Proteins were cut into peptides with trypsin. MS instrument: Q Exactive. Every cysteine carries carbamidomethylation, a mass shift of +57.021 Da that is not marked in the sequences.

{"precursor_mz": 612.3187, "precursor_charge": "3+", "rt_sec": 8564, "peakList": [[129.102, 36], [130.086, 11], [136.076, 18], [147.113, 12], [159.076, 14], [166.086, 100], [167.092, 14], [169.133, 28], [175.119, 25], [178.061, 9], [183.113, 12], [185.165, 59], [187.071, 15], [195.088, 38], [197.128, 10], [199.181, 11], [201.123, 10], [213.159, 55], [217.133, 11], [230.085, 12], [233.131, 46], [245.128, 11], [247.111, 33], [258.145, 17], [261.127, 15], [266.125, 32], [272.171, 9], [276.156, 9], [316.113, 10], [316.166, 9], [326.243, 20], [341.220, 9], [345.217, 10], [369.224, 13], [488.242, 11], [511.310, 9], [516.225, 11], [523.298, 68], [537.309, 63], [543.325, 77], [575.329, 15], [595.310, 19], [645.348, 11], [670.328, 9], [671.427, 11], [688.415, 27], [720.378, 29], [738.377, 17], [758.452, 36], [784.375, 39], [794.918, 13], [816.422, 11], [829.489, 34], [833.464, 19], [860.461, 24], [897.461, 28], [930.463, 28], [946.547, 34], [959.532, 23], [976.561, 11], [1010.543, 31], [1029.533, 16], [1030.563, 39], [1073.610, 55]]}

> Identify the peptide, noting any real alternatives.
1) VM(+15.99)LGETDPFASKPGTIR - 99%

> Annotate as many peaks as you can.
175.119 y1 | 543.325 y5 | 671.427 y6 | 758.452 y7 | 829.489 y8 | 976.561 y9 | 1073.610 y10 | 537.309 y10 2+ | 645.348 y12 2+ | 738.377 y14 2+ | 794.918 y15 2+ | 247.111 b2 | 959.532 y9-NH3 | 183.113 b2-CH4SO | 316.166 int(PFA)

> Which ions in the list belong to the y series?
y1, y5, y6, y7, y8, y9, y10, y12, y14 and y15.

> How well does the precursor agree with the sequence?
Compared with the calculated m/z (612.3171), the error amounts to +2.6 ppm.

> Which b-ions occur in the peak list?
b2.